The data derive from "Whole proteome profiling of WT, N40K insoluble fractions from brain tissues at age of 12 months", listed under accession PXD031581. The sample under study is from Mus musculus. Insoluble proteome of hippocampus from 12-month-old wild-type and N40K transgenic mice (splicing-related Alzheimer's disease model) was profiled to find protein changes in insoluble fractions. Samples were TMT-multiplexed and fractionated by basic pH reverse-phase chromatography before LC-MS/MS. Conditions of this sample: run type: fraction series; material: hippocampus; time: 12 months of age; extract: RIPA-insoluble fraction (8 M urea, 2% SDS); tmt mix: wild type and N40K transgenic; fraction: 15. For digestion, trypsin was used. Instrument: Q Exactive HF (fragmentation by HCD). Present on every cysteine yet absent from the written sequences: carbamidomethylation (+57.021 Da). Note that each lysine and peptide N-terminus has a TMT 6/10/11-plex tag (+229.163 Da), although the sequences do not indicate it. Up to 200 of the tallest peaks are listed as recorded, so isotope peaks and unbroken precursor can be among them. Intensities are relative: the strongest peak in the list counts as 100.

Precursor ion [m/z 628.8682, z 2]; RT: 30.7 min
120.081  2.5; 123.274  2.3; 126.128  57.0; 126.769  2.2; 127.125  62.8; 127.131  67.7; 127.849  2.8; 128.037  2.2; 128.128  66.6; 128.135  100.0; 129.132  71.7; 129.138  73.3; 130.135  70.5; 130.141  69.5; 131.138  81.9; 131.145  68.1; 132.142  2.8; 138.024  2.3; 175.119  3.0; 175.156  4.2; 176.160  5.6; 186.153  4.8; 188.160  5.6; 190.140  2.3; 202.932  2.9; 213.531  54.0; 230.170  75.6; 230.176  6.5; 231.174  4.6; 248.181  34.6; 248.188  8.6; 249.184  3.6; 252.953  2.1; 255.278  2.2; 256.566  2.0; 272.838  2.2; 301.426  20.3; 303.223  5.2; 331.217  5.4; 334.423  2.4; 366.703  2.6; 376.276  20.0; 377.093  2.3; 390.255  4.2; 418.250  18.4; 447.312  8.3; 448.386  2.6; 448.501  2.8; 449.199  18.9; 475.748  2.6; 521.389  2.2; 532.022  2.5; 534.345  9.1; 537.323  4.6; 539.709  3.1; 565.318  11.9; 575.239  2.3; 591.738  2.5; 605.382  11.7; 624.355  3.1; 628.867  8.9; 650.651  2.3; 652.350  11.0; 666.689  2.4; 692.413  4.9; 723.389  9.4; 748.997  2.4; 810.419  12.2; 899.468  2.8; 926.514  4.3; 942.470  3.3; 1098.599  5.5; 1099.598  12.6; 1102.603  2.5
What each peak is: 376.276 y1 +K, 447.312 y2 +A, 534.345 y3 +S, 605.382 y4 +A, 692.413 y5 +S, 926.514 y7 +SF, 331.217 b1 +T, 418.250 b2 +S, 565.318 b3 +F, 652.350 b4 +S, 723.389 b5 +A, 810.419 b6 +S, 303.223 a1, 390.255 a2, 537.323 a3, 624.355 a4, 628.867 p++, 120.081 immonium F, 230.170 intact tag, 126.128 tag reporter, 127.125 tag reporter, 127.131 tag reporter, 128.128 tag reporter, 128.135 tag reporter, 129.132 tag reporter, 129.138 tag reporter, 130.135 tag reporter, 130.141 tag reporter, 131.138 tag reporter, 131.145 tag reporter, 132.142 tag reporter M+1, 231.174 intact tag M+1
Peptide call: TSFSASAK [high, 99%]
Theoretical neutral mass: 1255.7178 Da
Precursor mass error: +3.2 ppm
Bond coverage: 7 of 7
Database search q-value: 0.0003
Protein's organism: Mus musculus
Precursor neutral mass: 1255.722 Da